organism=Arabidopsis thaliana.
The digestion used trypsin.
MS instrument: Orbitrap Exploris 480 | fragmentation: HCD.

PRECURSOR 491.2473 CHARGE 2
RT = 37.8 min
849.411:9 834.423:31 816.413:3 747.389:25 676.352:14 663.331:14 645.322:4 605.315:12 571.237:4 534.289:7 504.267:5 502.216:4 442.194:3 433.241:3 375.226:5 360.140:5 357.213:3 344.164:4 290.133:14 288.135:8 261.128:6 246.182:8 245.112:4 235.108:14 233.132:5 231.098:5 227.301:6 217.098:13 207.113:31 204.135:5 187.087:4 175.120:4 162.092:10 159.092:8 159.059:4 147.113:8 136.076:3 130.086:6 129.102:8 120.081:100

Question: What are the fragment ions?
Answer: 147.11 y1 +K | 246.18 y2 +V | 375.23 y3 +E | 504.27 y4 +E | 605.32 y5 +T | 676.35 y6 +A | 747.39 y7 +A | 834.42 y8 +S | 235.11 b2 +FS | 129.10 y1-H2O | 130.09 y1-NH3 | 357.21 y3-H2O | 816.41 y8-H2O | 217.10 b2-H2O | 288.14 b3-H2O | 207.11 a2 | 231.10 int(TE) | 360.14 int(TEE) | 120.08 imm(F)

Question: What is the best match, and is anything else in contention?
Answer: FSAATEEVK 99%

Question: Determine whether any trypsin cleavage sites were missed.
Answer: Missed cleavages: none.

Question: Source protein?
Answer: Mitochondrial import inner membrane translocase subunit TIM44-2 (TIM44-2, Q5XF06), residues 123 to 131 (not unique: other genes encoding it, 3).

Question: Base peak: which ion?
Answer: m/z 120.081: imm(F), the immonium ion of phenylalanine.

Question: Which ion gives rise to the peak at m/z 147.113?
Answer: The identity of the m/z 147.113 peak is y1: the last residue (K), charge 1+.